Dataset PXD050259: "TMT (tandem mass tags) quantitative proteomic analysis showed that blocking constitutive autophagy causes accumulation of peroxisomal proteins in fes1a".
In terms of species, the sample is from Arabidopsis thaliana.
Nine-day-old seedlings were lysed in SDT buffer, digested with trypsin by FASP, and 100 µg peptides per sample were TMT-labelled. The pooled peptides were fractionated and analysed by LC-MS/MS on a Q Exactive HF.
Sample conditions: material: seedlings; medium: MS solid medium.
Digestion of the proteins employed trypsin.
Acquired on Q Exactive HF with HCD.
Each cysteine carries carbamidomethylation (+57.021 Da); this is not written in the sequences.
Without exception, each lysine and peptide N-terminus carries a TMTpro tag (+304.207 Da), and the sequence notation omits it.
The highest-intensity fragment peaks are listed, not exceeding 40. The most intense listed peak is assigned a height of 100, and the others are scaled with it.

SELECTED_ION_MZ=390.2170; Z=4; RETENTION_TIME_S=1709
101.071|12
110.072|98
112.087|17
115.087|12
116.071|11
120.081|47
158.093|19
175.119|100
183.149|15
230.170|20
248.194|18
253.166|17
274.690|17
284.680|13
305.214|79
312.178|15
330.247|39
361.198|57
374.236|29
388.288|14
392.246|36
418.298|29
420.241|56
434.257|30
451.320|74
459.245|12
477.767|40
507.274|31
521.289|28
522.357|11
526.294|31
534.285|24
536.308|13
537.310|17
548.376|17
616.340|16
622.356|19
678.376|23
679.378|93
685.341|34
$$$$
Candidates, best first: {"SDPIRPEFHR": "confident, 99%"}
Modifications: only the fixed ones
Chemical formula: C63[13C]7H109N19[15N]2O19
Precursor error: +0.3 ppm
Intensity explained: 44%
Cleavages seen: 7 of 9
Residues the ladder does not order: I4-R5, P6-E7
Interpreted peaks: 175.119 [y1]; 312.178 [y2]; 459.245 [y3]; 685.341 [y5]; 477.767 [y7 2+]; 526.294 [y8 2+]; 392.246 [b1]; 507.274 [b2]; 158.093 [y1-NH3]; 110.072 [immonium H]; 112.087 [immonium R-NH3]; 120.081 [immonium F]; 305.214 [intact tag]